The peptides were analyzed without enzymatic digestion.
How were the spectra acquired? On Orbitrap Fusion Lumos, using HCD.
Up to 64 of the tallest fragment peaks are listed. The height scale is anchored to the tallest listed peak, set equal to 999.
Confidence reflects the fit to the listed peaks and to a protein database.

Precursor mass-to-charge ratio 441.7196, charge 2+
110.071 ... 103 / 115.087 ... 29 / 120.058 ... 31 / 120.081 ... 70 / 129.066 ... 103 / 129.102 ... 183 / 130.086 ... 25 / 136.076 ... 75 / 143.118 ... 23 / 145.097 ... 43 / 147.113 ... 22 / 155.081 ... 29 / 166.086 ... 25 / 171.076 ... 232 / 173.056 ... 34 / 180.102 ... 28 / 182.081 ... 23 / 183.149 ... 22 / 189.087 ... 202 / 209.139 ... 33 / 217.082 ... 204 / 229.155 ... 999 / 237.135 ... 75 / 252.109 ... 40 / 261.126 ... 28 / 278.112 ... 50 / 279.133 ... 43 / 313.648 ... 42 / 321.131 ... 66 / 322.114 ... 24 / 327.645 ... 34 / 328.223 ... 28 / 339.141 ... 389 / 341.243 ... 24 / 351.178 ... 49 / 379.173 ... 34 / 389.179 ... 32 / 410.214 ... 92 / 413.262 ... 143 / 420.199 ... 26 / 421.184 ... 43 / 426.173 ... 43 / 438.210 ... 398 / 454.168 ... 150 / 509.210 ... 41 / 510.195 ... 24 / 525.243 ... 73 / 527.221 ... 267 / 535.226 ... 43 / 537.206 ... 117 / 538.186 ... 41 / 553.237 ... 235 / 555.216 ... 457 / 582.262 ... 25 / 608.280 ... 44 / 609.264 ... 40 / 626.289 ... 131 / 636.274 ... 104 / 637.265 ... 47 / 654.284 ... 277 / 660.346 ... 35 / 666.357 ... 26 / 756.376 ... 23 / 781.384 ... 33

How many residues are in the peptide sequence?
Its length is 8 residues.

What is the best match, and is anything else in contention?
TDSNHVPL (prob. 0.90)

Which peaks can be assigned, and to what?
110.07 → Imm-H
189.09 → a2
209.14 → HV-CO internal
217.08 → b2
229.16 → y2
237.14 → HV internal
252.11 → NH internal
278.11 → b5++
321.13 → SNH-H2O internal
327.65 → b6++
328.22 → y3
339.14 → SNH internal
351.18 → NHV internal
438.21 → SNHV internal
454.17 → DSNH internal
527.22 → a5
537.21 → b5-H2O
538.19 → b5-NH3
555.22 → b5
626.29 → a6
636.27 → b6-H2O
654.28 → b6
666.36 → y6
781.38 → y7

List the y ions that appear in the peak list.
y2, y3, y6 and y7.

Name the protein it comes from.
F-box only protein 33 (FBXO33, Q7Z6M2), residues 327 to 334.

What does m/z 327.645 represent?
m/z 327.645 is labelled b6++, which refers to the first 6 residues (TDSNHV), charge 2+.

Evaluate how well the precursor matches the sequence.
Calc. m/z 441.7194, error +0.4 ppm.